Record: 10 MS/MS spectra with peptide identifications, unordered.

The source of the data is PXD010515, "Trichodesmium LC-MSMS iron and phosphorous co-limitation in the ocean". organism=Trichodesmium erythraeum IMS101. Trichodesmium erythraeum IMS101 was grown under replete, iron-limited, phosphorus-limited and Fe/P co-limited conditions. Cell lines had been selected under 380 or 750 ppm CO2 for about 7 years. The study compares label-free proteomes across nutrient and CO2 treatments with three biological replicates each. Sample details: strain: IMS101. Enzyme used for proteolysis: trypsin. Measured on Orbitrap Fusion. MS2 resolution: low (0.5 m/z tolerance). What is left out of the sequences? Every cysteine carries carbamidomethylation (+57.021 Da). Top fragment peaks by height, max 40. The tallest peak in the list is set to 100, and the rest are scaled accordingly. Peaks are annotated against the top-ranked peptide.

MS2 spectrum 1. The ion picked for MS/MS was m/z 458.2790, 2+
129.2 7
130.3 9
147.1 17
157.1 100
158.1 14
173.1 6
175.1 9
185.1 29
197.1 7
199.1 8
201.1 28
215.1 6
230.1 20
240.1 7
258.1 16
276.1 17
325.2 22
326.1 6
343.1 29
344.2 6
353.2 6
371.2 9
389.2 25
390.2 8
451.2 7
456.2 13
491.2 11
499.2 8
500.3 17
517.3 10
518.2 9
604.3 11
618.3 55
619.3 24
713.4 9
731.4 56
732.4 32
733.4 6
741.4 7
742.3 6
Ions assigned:
157.1: a2
731.4: y6
618.3: y5
732.4: y6 13C
185.1: b2
389.2: y3
619.3: y5 13C
276.1: y2
147.1: y1
500.3: y4-NH3
258.1: y2-H2O
517.3: y4
713.4: y6-H2O
371.2: y3-H2O
390.2: y3 13C
499.2: y4-H2O
129.2: y1-H2O
741.4: a7
Rank 1: ALLTQLEK (0.99)

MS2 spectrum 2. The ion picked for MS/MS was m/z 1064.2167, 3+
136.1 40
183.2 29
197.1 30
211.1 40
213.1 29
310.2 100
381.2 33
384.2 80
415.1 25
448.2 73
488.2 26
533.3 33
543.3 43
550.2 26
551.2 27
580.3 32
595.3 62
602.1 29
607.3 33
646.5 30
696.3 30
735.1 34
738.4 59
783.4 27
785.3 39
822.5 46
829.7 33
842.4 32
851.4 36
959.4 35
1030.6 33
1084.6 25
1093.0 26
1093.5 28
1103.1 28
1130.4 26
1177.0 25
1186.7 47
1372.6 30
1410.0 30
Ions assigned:
310.2: b3
448.2: y4
595.3: y5
738.4: b7
211.1: b2
851.4: b8
1372.6: b24²⁺
183.2: a2
1093.0: y18²⁺
Rank 1: LPVIAEDLGVITTEVEQLRDQFEFPGM(ox)K (0.90)

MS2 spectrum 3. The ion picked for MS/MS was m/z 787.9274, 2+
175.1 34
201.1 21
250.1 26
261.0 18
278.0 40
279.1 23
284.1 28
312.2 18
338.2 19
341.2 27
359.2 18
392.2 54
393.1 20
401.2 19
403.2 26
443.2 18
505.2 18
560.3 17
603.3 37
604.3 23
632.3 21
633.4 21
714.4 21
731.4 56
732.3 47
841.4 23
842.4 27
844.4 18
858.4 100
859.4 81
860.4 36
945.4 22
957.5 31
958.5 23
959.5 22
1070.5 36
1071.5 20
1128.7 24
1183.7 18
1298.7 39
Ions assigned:
858.4: y6
731.4: y11²⁺
392.2: b3
278.0: b2
1070.5: y8
175.1: y1
957.5: y7
250.1: a2
841.4: y6-NH3
958.5: y7 13C
1071.5: y8 13C
505.2: b4
1183.7: y9
261.0: b2-NH3
Rank 1: NYNLLVPWWTLR (0.99)

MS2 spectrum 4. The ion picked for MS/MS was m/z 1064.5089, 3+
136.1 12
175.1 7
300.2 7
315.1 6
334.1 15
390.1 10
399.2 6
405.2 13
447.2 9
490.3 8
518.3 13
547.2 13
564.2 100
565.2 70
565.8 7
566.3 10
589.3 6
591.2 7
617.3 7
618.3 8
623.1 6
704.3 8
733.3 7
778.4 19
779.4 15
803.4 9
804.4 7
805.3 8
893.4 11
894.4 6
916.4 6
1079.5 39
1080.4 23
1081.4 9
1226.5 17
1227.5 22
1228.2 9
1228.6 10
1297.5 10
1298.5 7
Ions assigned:
564.2: y4
1079.5: y9
1080.4: y9 13C
778.4: y6
1226.5: y10
334.1: b3
405.2: b4
547.2: y4-NH3
518.3: b5
136.1: Y immonium
893.4: y7
390.1: y6²⁺
1297.5: y11
803.4: b8
447.2: y7²⁺
490.3: a5
704.3: a7
617.3: b6
1298.5: y11 13C
175.1: y1
589.3: a6
916.4: b9
894.4: y7 13C
Rank 1: GLYALVDAIIDSQEYNEAFGEDTIPYER (0.90)

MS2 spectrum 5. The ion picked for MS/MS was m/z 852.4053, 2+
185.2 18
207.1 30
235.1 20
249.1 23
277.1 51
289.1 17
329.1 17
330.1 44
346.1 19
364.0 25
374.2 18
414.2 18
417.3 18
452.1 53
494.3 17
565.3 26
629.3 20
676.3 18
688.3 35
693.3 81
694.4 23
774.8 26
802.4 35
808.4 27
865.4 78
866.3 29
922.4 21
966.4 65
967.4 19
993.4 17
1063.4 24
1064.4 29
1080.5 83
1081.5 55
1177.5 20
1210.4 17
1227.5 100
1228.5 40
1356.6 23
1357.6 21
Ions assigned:
1227.5: y10
1080.5: y9
693.3: y5
865.4: y7
966.4: y8
1081.5: y9 13C
452.1: y3
330.1: b3-H2O
1228.5: y10 13C
866.3: y7 13C
808.4: y6
565.3: y4
1063.4: y9-NH3
1356.6: y11
694.4: y5 13C
1357.6: y11 13C
967.4: y8 13C
676.3: y5-NH3
289.1: y2
1210.4: y10-NH3
993.4: b9-H2O
Rank 1: ISFEFNTGDQIYNR (0.99)

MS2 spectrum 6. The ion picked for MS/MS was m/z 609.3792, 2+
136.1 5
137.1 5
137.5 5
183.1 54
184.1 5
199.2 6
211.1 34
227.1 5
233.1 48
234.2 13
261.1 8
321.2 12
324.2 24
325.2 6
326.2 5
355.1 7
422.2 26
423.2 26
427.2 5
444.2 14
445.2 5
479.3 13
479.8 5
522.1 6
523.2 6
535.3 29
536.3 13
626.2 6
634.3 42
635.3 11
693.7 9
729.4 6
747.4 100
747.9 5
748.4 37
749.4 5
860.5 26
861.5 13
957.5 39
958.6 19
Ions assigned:
747.4: y7
233.1: a2
634.3: y6
957.5: y9
535.3: y5
422.2: y4
860.5: y8
958.6: y9 13C
536.3: y5 13C
479.3: y9²⁺
861.5: y8 13C
321.2: y3
635.3: y6 13C
261.1: b2
729.4: y7-H2O
Rank 1: FIPIIVLTSSK (0.99)

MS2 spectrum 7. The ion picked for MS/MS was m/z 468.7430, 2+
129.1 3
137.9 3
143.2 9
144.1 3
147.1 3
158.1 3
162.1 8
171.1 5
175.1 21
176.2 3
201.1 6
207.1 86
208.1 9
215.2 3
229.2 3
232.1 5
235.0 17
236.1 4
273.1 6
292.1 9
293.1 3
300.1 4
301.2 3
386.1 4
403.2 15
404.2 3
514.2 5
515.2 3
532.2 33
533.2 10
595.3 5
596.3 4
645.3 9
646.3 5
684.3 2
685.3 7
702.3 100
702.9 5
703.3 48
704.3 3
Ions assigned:
702.3: y6
207.1: a2
532.2: y4
175.1: y1
235.0: b2
403.2: y3
533.2: y4 13C
645.3: y5
292.1: b3
685.3: y6-NH3
273.1: y2-NH3
514.2: y4-H2O
646.3: y5 13C
386.1: y3-NH3
158.1: y1-NH3
404.2: y3 13C
684.3: y6-H2O
Rank 1: SFGIELDR (0.99)

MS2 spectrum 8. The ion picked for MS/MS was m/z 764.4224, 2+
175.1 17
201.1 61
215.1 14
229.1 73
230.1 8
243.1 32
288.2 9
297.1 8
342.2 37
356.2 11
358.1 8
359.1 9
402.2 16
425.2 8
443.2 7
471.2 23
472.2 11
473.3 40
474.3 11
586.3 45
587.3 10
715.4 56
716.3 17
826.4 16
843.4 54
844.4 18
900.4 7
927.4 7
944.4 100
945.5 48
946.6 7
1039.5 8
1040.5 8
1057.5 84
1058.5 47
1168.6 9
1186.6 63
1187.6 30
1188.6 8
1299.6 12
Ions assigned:
944.4: y8
1057.5: y9
229.1: b2
1186.6: y10
201.1: a2
715.4: y6
843.4: y7
945.5: y8 13C
1058.5: y9 13C
586.3: y5
473.3: y4
342.2: b3
1187.6: y10 13C
471.2: b4
844.4: y7 13C
716.3: y6 13C
175.1: y1
402.2: y3
826.4: y7-NH3
1299.6: y11
474.3: y4 13C
587.3: y5 13C
1168.6: y10-H2O
288.2: y2
1039.5: y9-H2O
358.1: y6²⁺
927.4: y8-NH3
443.2: a4
Rank 1: DLLELTQEIANLR (0.99)

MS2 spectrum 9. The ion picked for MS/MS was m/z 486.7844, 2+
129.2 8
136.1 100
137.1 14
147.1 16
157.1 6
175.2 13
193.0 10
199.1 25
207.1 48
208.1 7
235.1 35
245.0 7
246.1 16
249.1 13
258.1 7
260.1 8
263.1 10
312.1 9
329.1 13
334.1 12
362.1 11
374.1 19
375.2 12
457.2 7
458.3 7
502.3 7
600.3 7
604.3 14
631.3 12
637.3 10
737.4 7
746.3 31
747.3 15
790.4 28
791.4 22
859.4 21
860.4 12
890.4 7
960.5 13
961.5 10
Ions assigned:
746.3: y6
199.1: a2
859.4: y7
147.1: y1
747.3: y6 13C
860.4: y7 13C
631.3: y5
129.2: y1-H2O
260.1: y2
600.3: b5
502.3: y4
Rank 1: ILDEELIK (0.99)

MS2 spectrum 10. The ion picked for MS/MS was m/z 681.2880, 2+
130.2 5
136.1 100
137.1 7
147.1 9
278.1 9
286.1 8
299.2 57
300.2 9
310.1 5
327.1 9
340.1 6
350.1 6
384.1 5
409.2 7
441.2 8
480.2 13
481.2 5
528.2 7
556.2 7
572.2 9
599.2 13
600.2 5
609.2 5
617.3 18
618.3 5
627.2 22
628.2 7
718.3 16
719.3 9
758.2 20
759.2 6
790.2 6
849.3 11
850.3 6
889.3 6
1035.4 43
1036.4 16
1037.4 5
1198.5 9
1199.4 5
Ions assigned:
299.2: a2
1035.4: y9
627.2: b5-NH3
617.3: y5
718.3: y6
1036.4: y9 13C
480.2: y4
599.2: y5-H2O or b10-H2O²⁺
849.3: y7
278.1: y2
327.1: b2
147.1: y1
719.3: y6 13C
1198.5: y10
628.2: b5-NH3 13C
409.2: y3
850.3: y7 13C
310.1: b2-NH3
130.2: y1-NH3
384.1: b3
618.3: y5 13C
481.2: y4 13C
1199.4: y10 13C
Rank 1: YYGEMTHAMMK (0.99)